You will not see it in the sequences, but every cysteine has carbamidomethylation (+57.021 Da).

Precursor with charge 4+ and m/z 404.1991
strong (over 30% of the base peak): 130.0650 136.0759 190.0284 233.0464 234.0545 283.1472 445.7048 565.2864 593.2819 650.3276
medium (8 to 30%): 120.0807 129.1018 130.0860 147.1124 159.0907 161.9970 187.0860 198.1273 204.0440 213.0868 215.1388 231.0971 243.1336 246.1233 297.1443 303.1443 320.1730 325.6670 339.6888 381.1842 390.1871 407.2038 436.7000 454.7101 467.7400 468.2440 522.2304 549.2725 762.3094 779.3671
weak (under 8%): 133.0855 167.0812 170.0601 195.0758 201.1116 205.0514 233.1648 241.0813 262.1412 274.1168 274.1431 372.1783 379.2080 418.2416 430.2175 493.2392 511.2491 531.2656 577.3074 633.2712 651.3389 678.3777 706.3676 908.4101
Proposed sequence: YRSWIEETMRDK, probability 0.99
Modified residues: none
Molecular formula: C70H108N20O22S
Bonds covered: 10 of 11
Protein: Kallikrein-14 (KLK14, Q9P0G3)
Location: 256-267
Species: Homo sapiens
Observed mass: 1612.767 Da
Residues the ladder does not order: Y1-R2
Ions assigned: 129.1018 y1-H2O, 130.0860 y1-NH3, 136.0759 imm. Y, 147.1124 y1, 159.0907 imm. W, 201.1116 y3-NH3^2, 213.0868 ET-H2O internal, 215.1388 IE-CO internal, 231.0971 ET internal, 243.1336 IE internal, 246.1233 SW-CO internal, 262.1412 y2, 274.1168 SW internal, 297.1443 b4^2, 303.1443 b2-NH3, 320.1730 b2, 325.6670 y5^2, 372.1783 IEE internal, 379.2080 a3, 381.1842 y6-H2O^2, 390.1871 y6^2, 407.2038 b3, 418.2416 y3, 430.2175 RSW internal, 445.7048 y7-H2O^2, 454.7101 y7^2, 511.2491 y8^2, 531.2656 y4-H2O, 549.2725 y4, 565.2864 a4, 593.2819 b4, 650.3276 y5, 706.3676 b5, 779.3671 y6, 908.4101 y7

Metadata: Sample: Homo sapiens. Digestion was done with trypsin. Method used for fragmentation: HCD.